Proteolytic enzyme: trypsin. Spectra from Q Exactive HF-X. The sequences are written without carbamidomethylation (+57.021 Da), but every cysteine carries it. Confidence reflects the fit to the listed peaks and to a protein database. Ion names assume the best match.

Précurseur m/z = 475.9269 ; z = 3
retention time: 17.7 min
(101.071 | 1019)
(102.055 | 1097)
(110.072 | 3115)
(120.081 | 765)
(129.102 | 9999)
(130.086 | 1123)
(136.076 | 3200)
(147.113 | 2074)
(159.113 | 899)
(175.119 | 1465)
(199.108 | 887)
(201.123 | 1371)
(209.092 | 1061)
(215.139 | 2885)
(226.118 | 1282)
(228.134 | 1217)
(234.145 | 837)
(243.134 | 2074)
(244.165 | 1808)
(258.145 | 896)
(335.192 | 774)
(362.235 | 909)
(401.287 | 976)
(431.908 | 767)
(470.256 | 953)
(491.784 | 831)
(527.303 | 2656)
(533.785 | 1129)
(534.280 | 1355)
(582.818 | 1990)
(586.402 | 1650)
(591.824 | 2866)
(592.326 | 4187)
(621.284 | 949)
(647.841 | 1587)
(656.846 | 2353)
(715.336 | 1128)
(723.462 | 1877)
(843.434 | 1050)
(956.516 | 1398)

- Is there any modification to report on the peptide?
  No modifications to list.

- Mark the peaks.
  147.113 is y1 +K; 234.145 is y2 +S; 335.192 is y3 +T; 715.336 is y6 +NEH; 843.434 is y7 +K; 956.516 is y8 +L; 592.326 is y10^2 +VQ; 656.846 is y11^2 +E; 243.134 is b2 +IE; 470.256 is b4 +VQ; 129.102 is y1-H2O; 130.086 is y1-NH3; 533.785 is y9-H2O^2; 534.280 is y9-NH3^2; 647.841 is y11-H2O^2; 215.139 is a2; 101.071 is imm Q; 102.055 is imm E; 110.072 is imm H

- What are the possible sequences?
  IEVQLKNEHTSK, probability 99%

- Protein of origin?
  Vitamin K-dependent protein S (PROS1, P07225, Homo sapiens), residues 359 to 370.

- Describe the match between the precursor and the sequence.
  Error -2.4 ppm vs. calculated m/z 475.9281.

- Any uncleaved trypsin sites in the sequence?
  The peptide has 1, after K6.